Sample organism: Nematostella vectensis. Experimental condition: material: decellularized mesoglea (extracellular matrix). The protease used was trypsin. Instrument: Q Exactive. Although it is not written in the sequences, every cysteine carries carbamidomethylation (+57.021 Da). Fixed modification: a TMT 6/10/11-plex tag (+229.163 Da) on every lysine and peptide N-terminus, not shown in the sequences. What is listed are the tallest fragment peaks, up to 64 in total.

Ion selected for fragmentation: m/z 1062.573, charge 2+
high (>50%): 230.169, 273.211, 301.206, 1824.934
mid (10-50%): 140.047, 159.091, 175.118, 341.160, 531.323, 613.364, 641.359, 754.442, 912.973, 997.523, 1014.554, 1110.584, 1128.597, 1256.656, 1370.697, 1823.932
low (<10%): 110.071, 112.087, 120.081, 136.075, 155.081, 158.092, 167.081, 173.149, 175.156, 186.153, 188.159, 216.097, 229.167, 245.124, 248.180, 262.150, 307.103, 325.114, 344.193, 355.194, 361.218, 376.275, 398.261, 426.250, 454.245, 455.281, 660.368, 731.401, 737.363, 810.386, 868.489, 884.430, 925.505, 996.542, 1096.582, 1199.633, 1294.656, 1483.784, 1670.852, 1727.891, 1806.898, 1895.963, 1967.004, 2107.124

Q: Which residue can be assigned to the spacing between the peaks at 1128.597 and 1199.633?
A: Taking the difference yields 71.036, in agreement with alanine (A), residue mass 71.037.

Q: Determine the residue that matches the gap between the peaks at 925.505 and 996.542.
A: Observed 71.037, residue mass 71.037, matched to alanine (A).

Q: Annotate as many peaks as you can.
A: 175.118 [y1 +R]; 262.150 [y2 +S]; 361.218 [y3 +V]; 531.323 [y5 +GI]; 660.368 [y6 +E]; 731.401 [y7 +A]; 1014.554 [y10 +PSV]; 1128.597 [y11 +N]; 1199.633 [y12 +A]; 1256.656 [y13 +G]; 1370.697 [y14 +N]; 1483.784 [y15 +L]; 1823.932 [y18 +PGW]; 301.206 [b1 +A]; 398.261 [b2 +P]; 455.281 [b3 +G]; 641.359 [b4 +W]; 754.442 [b5 +L]; 868.489 [b6 +N]; 925.505 [b7 +G]; 996.542 [b8 +A]; 1110.584 [b9 +N]; 158.092 [y1-17]; 245.124 [y2-17]; 344.193 [y3-17]; 997.523 [y10-17]; 1806.898 [y18-17]; 273.211 [a1]; 613.364 [a4]; 155.081 [int PG]; 341.160 [int PGW]; 355.194 [int PSVA]; 454.245 [int PGWL]; 112.087 [imm(R-17)]; 159.091 [imm(W)]; 230.169 [tag ion]

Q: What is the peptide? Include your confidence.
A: APGWLNGANPSVAEGIVSR
Chance of being right: 99%

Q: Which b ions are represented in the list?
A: b1, b2, b3, b4, b5, b6, b7, b8 and b9.

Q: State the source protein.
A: UMOD/GP2/OIT3-like D8C domain-containing protein (NEMVEDRAFT_v1g242253, A7S1S9), residues 80 to 98.